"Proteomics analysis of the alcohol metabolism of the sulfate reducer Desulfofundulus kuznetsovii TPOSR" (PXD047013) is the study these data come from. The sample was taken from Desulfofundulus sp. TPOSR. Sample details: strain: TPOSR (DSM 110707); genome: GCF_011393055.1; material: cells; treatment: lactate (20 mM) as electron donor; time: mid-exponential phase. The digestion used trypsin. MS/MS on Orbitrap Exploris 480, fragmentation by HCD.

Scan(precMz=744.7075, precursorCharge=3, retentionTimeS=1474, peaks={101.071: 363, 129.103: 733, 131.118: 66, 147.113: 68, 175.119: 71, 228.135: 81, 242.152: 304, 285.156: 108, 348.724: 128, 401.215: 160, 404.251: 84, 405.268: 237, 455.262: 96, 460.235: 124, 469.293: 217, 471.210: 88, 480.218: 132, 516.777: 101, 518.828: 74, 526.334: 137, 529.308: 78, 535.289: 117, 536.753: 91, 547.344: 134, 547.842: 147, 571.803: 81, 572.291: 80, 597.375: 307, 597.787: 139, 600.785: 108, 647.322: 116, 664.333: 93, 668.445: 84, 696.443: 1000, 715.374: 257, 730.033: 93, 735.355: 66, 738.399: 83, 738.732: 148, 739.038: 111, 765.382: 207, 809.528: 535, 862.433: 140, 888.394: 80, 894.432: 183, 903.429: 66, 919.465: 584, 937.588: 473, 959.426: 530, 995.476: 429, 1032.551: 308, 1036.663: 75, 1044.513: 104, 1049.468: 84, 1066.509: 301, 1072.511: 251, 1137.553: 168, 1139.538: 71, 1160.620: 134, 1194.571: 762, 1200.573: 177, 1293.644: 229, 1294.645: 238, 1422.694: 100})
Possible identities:
#1 T(-h2o)PERDGYSAIQLGFGEKPER, probability 0.25
#2 TPERD(-h2o)GYSAIQLGFGEKPER, probability 0.25
#3 TPERDGYS(-h2o)AIQLGFGEKPER, probability 0.25
#4 TPE(-h2o)RDGYSAIQLGFGEKPER, probability 0.15
The doubt is over which residue is modified.
Protein: Large ribosomal subunit protein uL3 (rplC, A0A1M6G7L0)
Peaks accounted for (first sequence):
101.071,imm(Q)
175.119,y1
401.215,y3
460.235,y8^2
471.210,b9-H2O^2
480.218,b9^2
516.777,y9^2
529.308,y4
536.753,b10^2
571.803,y10-H2O^2
572.291,y10-NH3^2
600.785,b11^2
715.374,y6
739.038,precursor-NH3^3
862.433,y7
888.394,b8
919.465,y8
959.426,b9
1032.551,y9
1044.513,a10
1066.509,y19-NH3^2
1072.511,b10
1160.620,y10
1200.573,b11